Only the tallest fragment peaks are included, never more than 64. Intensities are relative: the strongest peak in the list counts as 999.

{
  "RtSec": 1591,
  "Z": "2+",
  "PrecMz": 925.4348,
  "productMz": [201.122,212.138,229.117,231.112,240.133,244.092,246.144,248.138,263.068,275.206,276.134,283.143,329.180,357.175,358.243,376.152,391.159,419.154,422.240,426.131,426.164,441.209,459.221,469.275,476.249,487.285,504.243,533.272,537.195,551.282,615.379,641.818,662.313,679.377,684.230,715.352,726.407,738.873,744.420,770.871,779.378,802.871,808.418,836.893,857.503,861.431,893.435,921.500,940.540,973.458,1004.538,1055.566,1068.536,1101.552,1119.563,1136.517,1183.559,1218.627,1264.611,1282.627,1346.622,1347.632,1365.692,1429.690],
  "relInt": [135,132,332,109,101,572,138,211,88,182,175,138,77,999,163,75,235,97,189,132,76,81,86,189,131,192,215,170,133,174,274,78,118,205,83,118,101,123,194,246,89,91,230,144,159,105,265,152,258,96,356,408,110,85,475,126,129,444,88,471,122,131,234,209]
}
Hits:
* IDQFYDM[+15.9949]IEKEM[+15.9949]KK | secure
Modified residues: oxidation on M7 and oxidation on M12
Monoisotopic mass: 1848.8638 Da
Organism: Flavobacterium johnsoniae
Precursor neutral mass: 1848.855 Da
Labelled peaks: 275.206 (y2), 422.240 (y3), 551.282 (y4), 679.377 (y5), 808.418 (y6), 921.500 (y7), 1068.536 (y8), 1183.559 (y9), 1346.622 (y10), 229.117 (b2), 357.175 (b3), 504.243 (b4), 358.243 (y3-CH4SO), 487.285 (y4-CH4SO), 533.272 (y4-H2O), 615.379 (y5-CH4SO), 744.420 (y6-CH4SO), 857.503 (y7-CH4SO), 1004.538 (y8-CH4SO), 1119.563 (y9-CH4SO), 1282.627 (y10-CH4SO), 1429.690 (y11-CH4SO), 802.871 (y12-NH3++), 201.122 (a2), 329.180 (a3), 476.249 (a4), 893.435 (precursor-CH4SO++), 376.152 (internal DM[+15.9949]I), 391.159 (internal DQF), 426.131 (internal YDM[+15.9949]), 426.164 (internal FYD), 1347.632 (y10 isotope)

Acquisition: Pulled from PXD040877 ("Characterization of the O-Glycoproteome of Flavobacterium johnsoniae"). The origin of the sample is Flavobacterium johnsoniae UW101. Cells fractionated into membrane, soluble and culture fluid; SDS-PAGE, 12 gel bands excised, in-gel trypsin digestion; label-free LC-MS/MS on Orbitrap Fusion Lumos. Conditions of this sample: strain: UW101; material: soluble fraction; extract: SDS-PAGE gel bands, trypsin digest. Digestion protease: trypsin. Analysis was carried out on Orbitrap Fusion Lumos.